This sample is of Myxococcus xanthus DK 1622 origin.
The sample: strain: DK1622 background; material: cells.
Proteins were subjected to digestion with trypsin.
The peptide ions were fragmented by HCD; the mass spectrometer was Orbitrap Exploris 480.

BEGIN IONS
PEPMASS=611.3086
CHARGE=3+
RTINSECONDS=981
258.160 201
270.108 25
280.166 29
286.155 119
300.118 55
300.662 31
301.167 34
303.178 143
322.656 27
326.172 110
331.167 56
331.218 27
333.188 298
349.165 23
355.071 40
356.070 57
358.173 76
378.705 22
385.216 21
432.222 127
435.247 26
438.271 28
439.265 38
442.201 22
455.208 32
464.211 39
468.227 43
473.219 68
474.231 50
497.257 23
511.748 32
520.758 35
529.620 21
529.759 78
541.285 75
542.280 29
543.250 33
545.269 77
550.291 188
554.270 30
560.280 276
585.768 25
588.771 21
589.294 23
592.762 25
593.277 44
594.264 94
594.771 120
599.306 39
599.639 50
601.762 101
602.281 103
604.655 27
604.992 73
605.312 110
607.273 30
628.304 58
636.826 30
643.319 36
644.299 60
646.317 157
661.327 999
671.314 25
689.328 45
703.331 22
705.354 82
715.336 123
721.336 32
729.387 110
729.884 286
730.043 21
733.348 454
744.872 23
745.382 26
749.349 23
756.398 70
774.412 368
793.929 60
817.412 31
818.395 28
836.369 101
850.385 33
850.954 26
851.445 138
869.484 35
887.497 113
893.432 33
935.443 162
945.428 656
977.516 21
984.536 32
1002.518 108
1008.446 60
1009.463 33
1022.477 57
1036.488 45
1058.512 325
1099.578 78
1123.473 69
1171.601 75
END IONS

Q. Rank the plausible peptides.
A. TRSEATSPDLLTQEQR (prob. 99%)

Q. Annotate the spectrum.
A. 286.16 [y2-NH3], 300.12 [int SPD], 303.18 [y2], 322.66 [y5-NH3^2], 326.17 [int PDL], 331.17 [y5^2], 358.17 [b7-H2O^2], 378.71 [y6-H2O^2], 432.22 [y3], 435.25 [y7-H2O^2], 464.21 [b9-H2O^2], 473.22 [b9^2], 474.23 [b4], 520.76 [b10-H2O^2], 529.76 [b10^2], 541.29 [y9-H2O^2], 543.25 [y4-NH3], 545.27 [b5], 550.29 [y9^2], 560.28 [y4], 605.31 [precursor-H2O^3], 628.30 [b6-H2O], 636.83 [b12^2], 643.32 [y5-H2O], 644.30 [y5-NH3], 646.32 [b6], 661.33 [y5], 705.35 [a7], 715.34 [b7-H2O], 733.35 [b7], 756.40 [y6-H2O], 774.41 [y6], 869.48 [y7-H2O], 887.50 [y7], 945.43 [b9], 1002.52 [y8], 1058.51 [b10], 1099.58 [y9], 1171.60 [b11]

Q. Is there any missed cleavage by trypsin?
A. Yes; the enzyme missed 1, after R2.

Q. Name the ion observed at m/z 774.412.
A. That's y6 at m/z 774.412, in other words the last 6 residues (LTQEQR), charge 1+.

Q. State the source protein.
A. Outer membrane efflux protein (MXAN_7436, Q1CVN2), residues 36 to 51.